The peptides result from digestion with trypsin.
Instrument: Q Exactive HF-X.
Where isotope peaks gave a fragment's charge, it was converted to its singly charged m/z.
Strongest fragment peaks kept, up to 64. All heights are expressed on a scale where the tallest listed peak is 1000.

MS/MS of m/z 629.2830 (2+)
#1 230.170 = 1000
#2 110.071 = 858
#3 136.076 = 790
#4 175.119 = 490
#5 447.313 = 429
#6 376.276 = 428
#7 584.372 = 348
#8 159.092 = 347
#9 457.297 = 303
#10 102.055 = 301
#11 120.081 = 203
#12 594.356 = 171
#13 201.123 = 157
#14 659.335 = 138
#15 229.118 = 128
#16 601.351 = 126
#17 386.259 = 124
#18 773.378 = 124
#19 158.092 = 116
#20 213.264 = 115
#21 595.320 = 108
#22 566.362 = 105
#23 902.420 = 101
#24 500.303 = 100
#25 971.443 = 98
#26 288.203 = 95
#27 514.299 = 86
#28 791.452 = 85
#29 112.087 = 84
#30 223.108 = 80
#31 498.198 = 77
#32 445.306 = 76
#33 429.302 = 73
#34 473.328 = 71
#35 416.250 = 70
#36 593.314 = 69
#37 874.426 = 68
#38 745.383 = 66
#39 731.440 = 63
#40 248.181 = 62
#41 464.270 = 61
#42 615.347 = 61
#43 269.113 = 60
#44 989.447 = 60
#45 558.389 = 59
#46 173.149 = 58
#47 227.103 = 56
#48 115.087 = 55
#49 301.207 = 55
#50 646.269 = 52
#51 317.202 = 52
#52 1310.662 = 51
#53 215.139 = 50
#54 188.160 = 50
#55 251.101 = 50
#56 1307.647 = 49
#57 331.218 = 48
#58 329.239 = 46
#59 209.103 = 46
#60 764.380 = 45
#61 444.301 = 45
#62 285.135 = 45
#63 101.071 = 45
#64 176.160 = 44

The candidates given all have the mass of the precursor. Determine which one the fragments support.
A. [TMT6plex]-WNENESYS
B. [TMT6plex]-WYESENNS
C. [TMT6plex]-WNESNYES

Candidate A: [TMT6plex]-WNENESYS. Matching b and y ions: 6 for A, 1 for B and 2 for C.

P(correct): 0.95
Fragment assignments: imm(E) = 102.055, imm(Y) = 136.076, imm(W) = 159.092, intact tag = 230.170, y2-H2O = 251.101, y2 = 269.113, b1 = 416.250, b3 = 659.335, a4 = 745.383, b4 = 773.378, a5 = 874.426, b5 = 902.420, b6-H2O = 971.443, b6 = 989.447